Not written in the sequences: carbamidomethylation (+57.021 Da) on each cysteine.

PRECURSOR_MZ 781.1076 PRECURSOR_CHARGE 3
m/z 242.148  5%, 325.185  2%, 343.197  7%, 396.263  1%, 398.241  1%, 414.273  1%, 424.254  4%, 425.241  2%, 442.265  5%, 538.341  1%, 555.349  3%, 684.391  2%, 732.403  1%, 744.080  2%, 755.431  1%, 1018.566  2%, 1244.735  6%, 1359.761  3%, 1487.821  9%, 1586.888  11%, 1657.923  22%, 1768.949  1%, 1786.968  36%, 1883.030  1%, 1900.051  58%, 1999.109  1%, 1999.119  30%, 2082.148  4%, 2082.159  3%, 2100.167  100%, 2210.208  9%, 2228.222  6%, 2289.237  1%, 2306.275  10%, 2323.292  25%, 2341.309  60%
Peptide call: LQTVLEAVQDLLRPHGWPLR [confident]
PTMs: none | Formula: C107H173N31O28 | Mass error: -2.4 ppm | Explained intensity: 89% | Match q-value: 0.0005 | Protein match: Beta-parvin (Parvb, Q9ES46) | Protein positions: 150-169
Interpreted peaks:
* 242.148 = b2
* 325.185 = b3-H2O
* 343.197 = b3
* 414.273 = a4
* 424.254 = b4-H2O
* 425.241 = b4-NH3
* 442.265 = b4
* 555.349 = b5
* 684.391 = b6
* 755.431 = b7
* 1018.566 = y8
* 1244.735 = y10
* 1359.761 = y11
* 1487.821 = y12
* 1586.888 = y13
* 1657.923 = y14
* 1768.949 = y15-H2O
* 1786.968 = y15
* 1883.030 = y16-NH3
* 1900.051 = y16
* 1999.119 = y17
* 2082.159 = y18-H2O
* 2100.167 = y18
* 2210.208 = y19-H2O
* 2228.222 = y19
* 2341.309 = precursor

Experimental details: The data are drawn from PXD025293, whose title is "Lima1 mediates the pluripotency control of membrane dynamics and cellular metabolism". This sample is of Mus musculus origin. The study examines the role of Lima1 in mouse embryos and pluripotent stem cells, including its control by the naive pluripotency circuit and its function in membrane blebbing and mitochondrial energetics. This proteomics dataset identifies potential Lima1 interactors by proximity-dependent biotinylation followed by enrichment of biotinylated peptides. Sample conditions: treatment: proximity-dependent biotinylation of Lima1 interactors; extract: anti-biotin antibody enrichment of biotinylated peptides. Proteins were cut into peptides with trypsin. Measurements were performed with timsTOF Pro as the instrument. The peak lists were processed by MaxQuant, which moves fragments of known charge to their 1+ m/z.